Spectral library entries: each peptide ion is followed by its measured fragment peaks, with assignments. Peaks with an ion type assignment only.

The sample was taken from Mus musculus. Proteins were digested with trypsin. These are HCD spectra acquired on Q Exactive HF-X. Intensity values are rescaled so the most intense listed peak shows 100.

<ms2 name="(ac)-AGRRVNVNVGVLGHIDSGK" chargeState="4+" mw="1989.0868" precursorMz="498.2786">
<mz>147.113 186.124 195.089 204.134 291.167 308.171 328.672 357.183 366.178 406.194 413.726 455.255 491.283 494.026 494.277 519.280 533.299 567.318 582.834 615.337 639.377 656.335 667.886 679.362 713.356 736.420 826.437</mz>
<relInt>25 6 11 8 36 7 24 14 7 26 7 26 28 7 11 37 83 31 76 14 20 18 100 7 33 21 13</relInt>
<ion>"y1+" "y2-H2O+" "y4-NH3++" "y2+" "y3+" "internal LGH" "y6++" "y7++" "internal HID" "y4+" "y8++" "b8++" "b14+++" "p-NH3++++" "p-NH3++++ M+1" "y5+" "b10++" "b16+++" "b11++" "b18+++" "b12++" "y6+" "b13++" "b6-NH3+" "y7+" "b14++" "y8+"</ion>
</ms2>
Certainty: 99%

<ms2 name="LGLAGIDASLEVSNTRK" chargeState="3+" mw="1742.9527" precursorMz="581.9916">
<mz>129.103 130.086 143.118 147.113 157.134 171.113 185.128 229.118 242.150 274.104 284.197 286.140 299.171 357.175 517.291 518.305 552.804 605.339 610.318 666.859 695.371 704.405 730.888 787.433 815.944 833.449 946.534 1033.564 1104.603 1219.627</mz>
<relInt>81 19 53 29 23 70 22 12 33 12 47 33 17 21 32 22 26 80 48 20 92 72 100 17 44 94 49 72 39 54</relInt>
<ion>"y1-H2O+" "y1-NH3+" "a2+" "y1+" "internal LA-CO" "b2+" "internal LA" "internal ID" "internal GLA" "internal DAS" "b3+" "internal GID" "internal GLAG" "internal AGID" "y9++" "y4+" "y10++" "y5+" "y11++" "y12++" "y13++" "y6+" "y14++" "y15++" "y16++" "y7+" "y8+" "y9+" "y10+" "y11+"</ion>
</ms2>
Certainty: 99%